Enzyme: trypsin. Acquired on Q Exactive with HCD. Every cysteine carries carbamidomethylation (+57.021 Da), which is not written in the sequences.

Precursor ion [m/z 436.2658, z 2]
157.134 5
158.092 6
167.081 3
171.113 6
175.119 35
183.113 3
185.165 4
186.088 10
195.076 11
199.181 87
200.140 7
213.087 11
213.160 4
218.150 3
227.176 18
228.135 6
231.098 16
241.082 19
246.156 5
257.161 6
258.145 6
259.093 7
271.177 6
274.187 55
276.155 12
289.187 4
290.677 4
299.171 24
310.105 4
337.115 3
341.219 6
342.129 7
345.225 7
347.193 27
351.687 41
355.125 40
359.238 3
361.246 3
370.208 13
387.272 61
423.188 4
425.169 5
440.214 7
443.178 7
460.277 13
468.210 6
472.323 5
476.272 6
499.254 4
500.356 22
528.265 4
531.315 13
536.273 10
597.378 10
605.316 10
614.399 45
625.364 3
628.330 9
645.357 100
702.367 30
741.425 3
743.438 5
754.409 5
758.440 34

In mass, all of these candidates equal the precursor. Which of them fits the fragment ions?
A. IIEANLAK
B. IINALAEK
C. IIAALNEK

The answer is B.

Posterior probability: 0.99
What each peak is: 276.155 y2 | 347.193 y3 | 460.277 y4 | 531.315 y5 | 645.357 y6 | 758.440 y7 | 227.176 b2 | 341.219 b3 | 258.145 y2-H2O | 628.330 y6-NH3 | 199.181 a2 | 299.171 internal INA | 370.208 internal NALA
Likely co-fragmented peptide: EENLIVR, 2+, precursor 436.75. Ions: 175.119 y1 | 259.093 b2 | 274.187 y2 | 387.272 y3 | 500.356 y4 | 614.399 y5 | 743.438 y6